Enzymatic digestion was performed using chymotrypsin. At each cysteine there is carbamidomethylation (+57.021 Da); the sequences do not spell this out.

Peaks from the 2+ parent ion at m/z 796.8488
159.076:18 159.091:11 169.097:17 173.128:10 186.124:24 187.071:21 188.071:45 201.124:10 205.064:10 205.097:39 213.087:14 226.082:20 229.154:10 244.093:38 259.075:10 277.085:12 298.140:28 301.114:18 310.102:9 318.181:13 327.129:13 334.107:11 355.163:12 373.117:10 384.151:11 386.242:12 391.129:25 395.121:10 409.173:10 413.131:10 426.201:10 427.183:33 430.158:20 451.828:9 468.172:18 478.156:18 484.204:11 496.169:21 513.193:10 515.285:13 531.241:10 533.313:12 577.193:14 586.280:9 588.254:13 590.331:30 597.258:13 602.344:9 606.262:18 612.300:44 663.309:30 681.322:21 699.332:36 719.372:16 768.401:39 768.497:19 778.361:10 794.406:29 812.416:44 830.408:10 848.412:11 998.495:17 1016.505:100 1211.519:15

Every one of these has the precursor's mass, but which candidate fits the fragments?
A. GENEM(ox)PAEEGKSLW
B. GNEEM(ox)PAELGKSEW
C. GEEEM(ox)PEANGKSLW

Best fit: A
Matching the b and y ions to the spectrum gives 11 for A, 7 for B and 5 for C.

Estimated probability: 0.99
Fragment assignments:
1016.505: y9
612.300: int(PAEEGK)
205.097: y1
427.183: int(PAEE)
590.331: y5
298.140: int(PAE)
391.129: int(NEM(ox))
187.071: b2
430.158: b4
159.076: a2
301.114: b3
998.495: y9-18
719.372: y6
1211.519: b12-64
577.193: b5
318.181: y2
386.242: int(GKSL)
533.313: y4
848.412: y7
159.091: imm W
484.204: int(PAEEG)
373.117: int(NEM(ox)-18)
513.193: b5-64
830.408: y7-18
413.131: b4-17